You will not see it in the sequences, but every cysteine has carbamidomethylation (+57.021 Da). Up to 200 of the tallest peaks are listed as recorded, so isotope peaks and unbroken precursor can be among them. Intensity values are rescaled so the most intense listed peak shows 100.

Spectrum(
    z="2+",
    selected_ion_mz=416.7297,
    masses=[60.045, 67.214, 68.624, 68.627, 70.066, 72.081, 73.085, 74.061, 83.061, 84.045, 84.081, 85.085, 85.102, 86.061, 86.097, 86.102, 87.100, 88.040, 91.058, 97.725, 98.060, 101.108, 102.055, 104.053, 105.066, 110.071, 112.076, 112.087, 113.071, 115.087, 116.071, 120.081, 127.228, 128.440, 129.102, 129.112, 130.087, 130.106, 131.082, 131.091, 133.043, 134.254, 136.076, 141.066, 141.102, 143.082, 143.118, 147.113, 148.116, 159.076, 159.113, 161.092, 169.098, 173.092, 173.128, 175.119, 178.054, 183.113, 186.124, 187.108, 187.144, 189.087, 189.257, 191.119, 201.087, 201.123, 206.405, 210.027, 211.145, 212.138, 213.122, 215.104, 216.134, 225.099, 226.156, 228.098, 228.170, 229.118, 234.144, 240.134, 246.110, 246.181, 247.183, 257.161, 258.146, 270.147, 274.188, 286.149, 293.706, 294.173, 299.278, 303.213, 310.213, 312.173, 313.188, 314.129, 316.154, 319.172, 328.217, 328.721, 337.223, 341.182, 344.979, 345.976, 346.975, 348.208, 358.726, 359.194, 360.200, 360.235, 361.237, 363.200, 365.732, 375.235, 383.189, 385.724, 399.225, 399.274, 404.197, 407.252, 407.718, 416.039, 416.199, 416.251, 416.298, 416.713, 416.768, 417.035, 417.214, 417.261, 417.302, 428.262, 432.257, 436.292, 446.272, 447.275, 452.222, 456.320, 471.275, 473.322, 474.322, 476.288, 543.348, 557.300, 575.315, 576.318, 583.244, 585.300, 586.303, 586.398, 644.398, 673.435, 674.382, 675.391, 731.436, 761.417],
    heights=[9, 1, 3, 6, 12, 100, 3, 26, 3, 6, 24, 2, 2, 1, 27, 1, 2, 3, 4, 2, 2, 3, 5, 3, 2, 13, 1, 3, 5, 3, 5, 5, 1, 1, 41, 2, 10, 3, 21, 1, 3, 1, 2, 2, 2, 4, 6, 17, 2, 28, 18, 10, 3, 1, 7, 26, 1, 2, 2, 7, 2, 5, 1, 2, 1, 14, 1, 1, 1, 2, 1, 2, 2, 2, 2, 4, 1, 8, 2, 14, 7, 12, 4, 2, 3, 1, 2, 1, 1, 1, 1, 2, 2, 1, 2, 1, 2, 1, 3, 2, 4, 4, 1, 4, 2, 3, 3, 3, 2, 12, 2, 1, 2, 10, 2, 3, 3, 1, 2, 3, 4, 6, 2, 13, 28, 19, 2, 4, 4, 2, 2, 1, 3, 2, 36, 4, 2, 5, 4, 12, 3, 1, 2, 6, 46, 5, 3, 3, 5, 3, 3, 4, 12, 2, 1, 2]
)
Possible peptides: {"ASVEATVR": "99%"}
PTMs: none
Molecular formula: C34H61N11O13
Precursor mass error: -0.2 ppm
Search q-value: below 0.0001
Stretches of unproven order: none
Peak labels: 60.045 -> S immonium, 72.081 -> V immonium, 73.085 -> V immonium iso1, 74.061 -> T immonium, 84.045 -> E-H2O immonium, 102.055 -> E immonium, 112.087 -> R-NH3 immonium, 129.112 -> R immonium, 131.082 -> a2, 141.066 -> b2-H2O, 159.076 -> b2, 175.119 -> y1, 240.134 -> b3-H2O, 257.161 -> y2-NH3, 258.146 -> b3, 274.188 -> y2, 375.235 -> y3, 428.262 -> y4-H2O, 446.272 -> y4, 447.275 -> y4 iso1, 557.300 -> y5-H2O, 575.315 -> y5, 576.318 -> y5 iso1, 674.382 -> y6, 675.391 -> y6 iso1, 761.417 -> y7

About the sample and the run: Organism: Arabidopsis thaliana. Proteolysis: trypsin.